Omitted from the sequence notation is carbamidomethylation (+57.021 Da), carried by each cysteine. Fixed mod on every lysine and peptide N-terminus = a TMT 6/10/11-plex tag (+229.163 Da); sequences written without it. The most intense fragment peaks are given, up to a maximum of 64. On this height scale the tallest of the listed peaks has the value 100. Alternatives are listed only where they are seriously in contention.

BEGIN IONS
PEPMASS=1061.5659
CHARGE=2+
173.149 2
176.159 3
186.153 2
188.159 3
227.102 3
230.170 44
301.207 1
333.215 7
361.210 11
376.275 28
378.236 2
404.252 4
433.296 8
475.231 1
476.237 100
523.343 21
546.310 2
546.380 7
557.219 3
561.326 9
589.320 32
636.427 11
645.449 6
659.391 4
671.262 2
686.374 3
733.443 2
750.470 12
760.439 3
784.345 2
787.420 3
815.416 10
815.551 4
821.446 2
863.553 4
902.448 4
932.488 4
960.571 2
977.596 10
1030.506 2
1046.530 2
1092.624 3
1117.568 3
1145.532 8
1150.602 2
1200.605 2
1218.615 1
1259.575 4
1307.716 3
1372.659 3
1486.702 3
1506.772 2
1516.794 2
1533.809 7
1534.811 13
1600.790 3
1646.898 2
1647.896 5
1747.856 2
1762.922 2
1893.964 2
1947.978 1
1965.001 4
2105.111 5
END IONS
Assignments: y1+ +K at 376.275 | y2+ +F at 523.343 | y3+ +L at 636.427 | y4+ +N at 750.470 | y5+ +L at 863.553 | y6+ +N at 977.596 | y7+ +D at 1092.624 | y9+ +SQ at 1307.716 | y11+ +PE at 1533.809 | y12+ +L at 1646.898 | b1+ +M at 361.210 | b2+ +D at 476.237 | b3+ +L at 589.320 | b4+ +P at 686.374 | b5+ +E at 815.416 | b6+ +S at 902.448 | b7+ +Q at 1030.506 | b8+ +D at 1145.532 | b9+ +N at 1259.575 | b10+ +L at 1372.659 | b11+ +N at 1486.702 | y4-NH3+ at 733.443 | y6-NH3+ at 960.571 | y11-NH3+ at 1516.794 | a1+ at 333.215 | a3+ at 561.326 | a5+ at 787.420 | internal PE at 227.102 | internal PESQD at 557.219 | internal PESQDN at 671.262 | cleaved tag at 230.170
Best hit: MDLPESQDNLNLFK (0.99)
Intensity explained: 77% | Bond coverage: 13 of 13 | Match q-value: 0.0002 | Organism: Staphylococcus aureus | Residues the ladder does not order: none

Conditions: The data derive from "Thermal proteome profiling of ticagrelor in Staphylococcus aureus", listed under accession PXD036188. Source species: Staphylococcus aureus. Proteolysis: trypsin. For these measurements the instrument was Q Exactive.